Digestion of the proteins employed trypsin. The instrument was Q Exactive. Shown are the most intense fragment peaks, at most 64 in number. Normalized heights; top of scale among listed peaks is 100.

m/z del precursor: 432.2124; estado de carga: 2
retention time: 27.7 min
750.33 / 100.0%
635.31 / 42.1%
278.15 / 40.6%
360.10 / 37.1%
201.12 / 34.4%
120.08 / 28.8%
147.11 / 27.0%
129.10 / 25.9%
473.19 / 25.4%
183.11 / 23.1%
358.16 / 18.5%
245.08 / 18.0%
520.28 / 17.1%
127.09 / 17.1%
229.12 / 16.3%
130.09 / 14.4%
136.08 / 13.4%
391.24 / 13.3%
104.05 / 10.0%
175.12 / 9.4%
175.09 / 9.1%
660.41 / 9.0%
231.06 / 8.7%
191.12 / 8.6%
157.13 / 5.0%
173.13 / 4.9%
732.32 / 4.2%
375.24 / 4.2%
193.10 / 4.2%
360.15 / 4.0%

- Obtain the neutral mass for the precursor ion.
  Computed: 862.410 Da. Method: (m/z − 1.00728) × 2.

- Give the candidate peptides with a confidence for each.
  #1 LDDELMK	99%

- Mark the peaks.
  750.33 -> y6, 635.31 -> y5, 278.15 -> y2, 360.10 -> internal DDE, 201.12 -> a2, 147.11 -> y1, 129.10 -> y1-H2O, 473.19 -> b4, 358.16 -> internal DEL, 245.08 -> internal DE, 520.28 -> y4, 229.12 -> b2, 130.09 -> y1-NH3, 391.24 -> y3, 104.05 -> immonium M, 231.06 -> internal DD, 732.32 -> y6-H2O

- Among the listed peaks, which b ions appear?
  b2 and b4.

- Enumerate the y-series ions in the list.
  y1, y2, y3, y4, y5 and y6.

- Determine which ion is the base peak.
  The ion observed at m/z 750.33 is y6. It represents the last 6 residues (DDELMK), charge 1+.